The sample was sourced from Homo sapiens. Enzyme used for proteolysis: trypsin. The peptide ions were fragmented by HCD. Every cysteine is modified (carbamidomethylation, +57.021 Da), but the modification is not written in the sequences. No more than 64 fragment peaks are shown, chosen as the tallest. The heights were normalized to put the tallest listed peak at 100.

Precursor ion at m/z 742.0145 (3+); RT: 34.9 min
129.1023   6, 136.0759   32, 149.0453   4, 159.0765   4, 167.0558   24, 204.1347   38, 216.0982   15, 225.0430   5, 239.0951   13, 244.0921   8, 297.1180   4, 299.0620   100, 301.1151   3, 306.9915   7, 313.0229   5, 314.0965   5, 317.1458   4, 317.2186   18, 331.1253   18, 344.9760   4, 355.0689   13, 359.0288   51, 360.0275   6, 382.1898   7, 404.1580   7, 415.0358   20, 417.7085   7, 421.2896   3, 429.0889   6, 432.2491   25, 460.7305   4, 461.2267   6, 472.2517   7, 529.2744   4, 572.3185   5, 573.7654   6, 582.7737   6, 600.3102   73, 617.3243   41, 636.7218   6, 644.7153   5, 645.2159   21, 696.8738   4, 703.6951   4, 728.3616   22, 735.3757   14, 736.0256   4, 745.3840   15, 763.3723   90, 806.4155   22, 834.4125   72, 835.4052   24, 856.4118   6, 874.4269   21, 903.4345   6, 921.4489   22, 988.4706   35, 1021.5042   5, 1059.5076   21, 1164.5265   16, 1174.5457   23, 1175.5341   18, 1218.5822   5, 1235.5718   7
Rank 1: RDSLGAYASQDANEQGQDLGK with an M+1 precursor (fairly confident, 90%)
Elemental formula: C90H143N29O37; Intensity explained: 65%; Backbone bonds with an ion: 15 of 20; Protein match: 182 kDa tankyrase-1-binding protein (TNKS1BP1, Q9C0C2); Residues: 891-911; Organism: Homo sapiens; Precursor neutral mass: 2223.022 Da (M+1 peak)
Peak assignments:
- 763.3723: b7
- 600.3102: b6
- 834.4125: b8
- 617.3243: y6
- 204.1347: y2
- 988.4706: y9
- 136.0759: imm Y
- 432.2491: y4
- 1174.5457: y11
- 921.4489: b9
- 728.3616: y7-NH3
- 806.4155: a8
- 874.4269: y8
- 1059.5076: y10
- 317.2186: y3
- 331.1253: int(SQD)
- 1164.5265: b11
- 216.0982: int(SQ)
- 745.3840: y7
- 735.3757: a7
- 244.0921: int(QD)
- 1235.5718: b12
- 382.1898: b7++
- 417.7085: b8++
- 472.2517: b4
- 461.2267: b9++
- 903.4345: b9-H2O
- 582.7737: b11++
- 573.7654: b11-H2O++
- 856.4118: y8-H2O
- 129.1023: y1-H2O
- 572.3185: a6
- 159.0765: int(AS)
- 529.2744: b5
- 301.1151: int(DAN)